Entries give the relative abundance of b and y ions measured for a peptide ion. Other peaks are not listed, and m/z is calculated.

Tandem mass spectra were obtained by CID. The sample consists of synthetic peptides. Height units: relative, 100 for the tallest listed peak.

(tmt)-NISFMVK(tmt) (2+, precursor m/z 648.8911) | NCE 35
mass_to_charge: 344.2131, h: 65, ion: b1
mass_to_charge: 376.2757, h: 50, ion: y1
mass_to_charge: 377.2302, h: 7, ion: y4^2+
mass_to_charge: 457.2972, h: 41, ion: b2
mass_to_charge: 475.3441, h: 36, ion: y2
mass_to_charge: 544.3292, h: 29, ion: b3
mass_to_charge: 606.3846, h: 37, ion: y3
mass_to_charge: 691.3976, h: 22, ion: b4
mass_to_charge: 753.4531, h: 36, ion: y4
mass_to_charge: 822.4381, h: 40, ion: b5
mass_to_charge: 840.4851, h: 100, ion: y5
mass_to_charge: 921.5065, h: 36, ion: b6
mass_to_charge: 953.5692, h: 38, ion: y6

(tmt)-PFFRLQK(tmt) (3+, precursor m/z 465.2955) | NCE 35
mass_to_charge: 188.6415, h: 12, ion: y1^2+
mass_to_charge: 252.6708, h: 5, ion: y2^2+
mass_to_charge: 309.2128, h: 5, ion: y3^2+
mass_to_charge: 376.2757, h: 100, ion: y1
mass_to_charge: 387.2634, h: 9, ion: y4^2+
mass_to_charge: 389.2341, h: 65, ion: b4^2+
mass_to_charge: 445.7761, h: 38, ion: b5^2+
mass_to_charge: 460.7976, h: 3, ion: y5^2+
mass_to_charge: 474.2914, h: 66, ion: b2
mass_to_charge: 504.3343, h: 74, ion: y2
mass_to_charge: 509.8054, h: 20, ion: b6^2+
mass_to_charge: 534.3318, h: 17, ion: y6^2+
mass_to_charge: 617.4184, h: 68, ion: y3
mass_to_charge: 621.3598, h: 58, ion: b3
mass_to_charge: 773.5195, h: 6, ion: y4
mass_to_charge: 890.5450, h: 2, ion: b5

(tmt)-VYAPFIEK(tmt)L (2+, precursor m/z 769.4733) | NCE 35
mass_to_charge: 329.2386, h: 32, ion: b1
mass_to_charge: 488.3075, h: 5, ion: y6^2+
mass_to_charge: 489.3598, h: 22, ion: y2
mass_to_charge: 492.3019, h: 43, ion: b2
mass_to_charge: 523.8260, h: 2, ion: y7^2+
mass_to_charge: 563.3391, h: 68, ion: b3
mass_to_charge: 618.4024, h: 15, ion: y3
mass_to_charge: 660.3918, h: 4, ion: b4
mass_to_charge: 703.9260, h: 36, ion: b8^2+
mass_to_charge: 731.4865, h: 8, ion: y4
mass_to_charge: 807.4603, h: 6, ion: b5
mass_to_charge: 878.5549, h: 5, ion: y5
mass_to_charge: 920.5443, h: 9, ion: b6
mass_to_charge: 975.6076, h: 100, ion: y6
mass_to_charge: 1046.6448, h: 30, ion: y7
mass_to_charge: 1049.5869, h: 19, ion: b7
mass_to_charge: 1209.7081, h: 55, ion: y8

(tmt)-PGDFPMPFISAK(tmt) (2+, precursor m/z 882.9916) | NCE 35
mass_to_charge: 376.2757, h: 6, ion: y1
mass_to_charge: 384.2444, h: 3, ion: b2
mass_to_charge: 447.3128, h: 3, ion: y2
mass_to_charge: 499.2714, h: 100, ion: b3
mass_to_charge: 534.3448, h: 11, ion: y3
mass_to_charge: 646.3398, h: 15, ion: b4
mass_to_charge: 647.4290, h: 7, ion: y4
mass_to_charge: 743.3926, h: 2, ion: b5
mass_to_charge: 891.5501, h: 13, ion: y6
mass_to_charge: 1022.5906, h: 3, ion: y7
mass_to_charge: 1118.5542, h: 6, ion: b8
mass_to_charge: 1119.6433, h: 26, ion: y8
mass_to_charge: 1231.6383, h: 7, ion: b9
mass_to_charge: 1266.7118, h: 85, ion: y9
mass_to_charge: 1318.6703, h: 3, ion: b10
mass_to_charge: 1381.7388, h: 2, ion: y10
mass_to_charge: 1389.7074, h: 3, ion: b11

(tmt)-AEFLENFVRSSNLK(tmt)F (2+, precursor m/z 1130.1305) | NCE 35
mass_to_charge: 430.2499, h: 14, ion: b2
mass_to_charge: 523.3442, h: 12, ion: y2
mass_to_charge: 577.3184, h: 16, ion: b3
mass_to_charge: 636.4282, h: 6, ion: y3
mass_to_charge: 663.8902, h: 2, ion: y9^2+
mass_to_charge: 690.4024, h: 16, ion: b4
mass_to_charge: 711.8826, h: 1, ion: b10^2+
mass_to_charge: 720.9117, h: 20, ion: y10^2+
mass_to_charge: 750.4711, h: 5, ion: y4
mass_to_charge: 755.3986, h: 1, ion: b11^2+
mass_to_charge: 785.4330, h: 2, ion: y11^2+
mass_to_charge: 812.4200, h: 6, ion: b12^2+
mass_to_charge: 819.4450, h: 26, ion: b5
mass_to_charge: 837.5032, h: 8, ion: y5
mass_to_charge: 841.9750, h: 4, ion: y12^2+
mass_to_charge: 868.9621, h: 5, ion: b13^2+
mass_to_charge: 915.5092, h: 36, ion: y13^2+
mass_to_charge: 924.5352, h: 19, ion: y6
mass_to_charge: 933.4879, h: 14, ion: b6
mass_to_charge: 980.0305, h: 4, ion: y14^2+
mass_to_charge: 1047.5911, h: 100, ion: b14^2+
mass_to_charge: 1080.5563, h: 25, ion: b7
mass_to_charge: 1179.7047, h: 17, ion: y8
mass_to_charge: 1326.7732, h: 8, ion: y9
mass_to_charge: 1335.7258, h: 9, ion: b9
mass_to_charge: 1422.7579, h: 4, ion: b10
mass_to_charge: 1440.8160, h: 25, ion: y10
mass_to_charge: 1509.7899, h: 4, ion: b11
mass_to_charge: 1569.8586, h: 11, ion: y11
mass_to_charge: 1623.8329, h: 8, ion: b12
mass_to_charge: 1682.9427, h: 5, ion: y12
mass_to_charge: 1736.9169, h: 10, ion: b13
mass_to_charge: 1830.0111, h: 6, ion: y13
mass_to_charge: 1959.0537, h: 4, ion: y14

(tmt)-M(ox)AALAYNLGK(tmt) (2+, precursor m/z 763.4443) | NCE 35
mass_to_charge: 376.2757, h: 25, ion: y1
mass_to_charge: 377.2056, h: 32, ion: b1
mass_to_charge: 433.2972, h: 60, ion: y2
mass_to_charge: 448.2427, h: 16, ion: b2
mass_to_charge: 519.2798, h: 41, ion: b3
mass_to_charge: 546.3813, h: 32, ion: y3
mass_to_charge: 632.3639, h: 55, ion: b4
mass_to_charge: 660.4242, h: 60, ion: y4
mass_to_charge: 703.4010, h: 54, ion: b5
mass_to_charge: 823.4875, h: 92, ion: y5
mass_to_charge: 866.4644, h: 25, ion: b6
mass_to_charge: 894.5247, h: 100, ion: y6
mass_to_charge: 980.5073, h: 20, ion: b7
mass_to_charge: 1007.6087, h: 61, ion: y7
mass_to_charge: 1078.6458, h: 42, ion: y8
mass_to_charge: 1093.5913, h: 28, ion: b8
mass_to_charge: 1149.6830, h: 53, ion: y9
mass_to_charge: 1150.6128, h: 32, ion: b9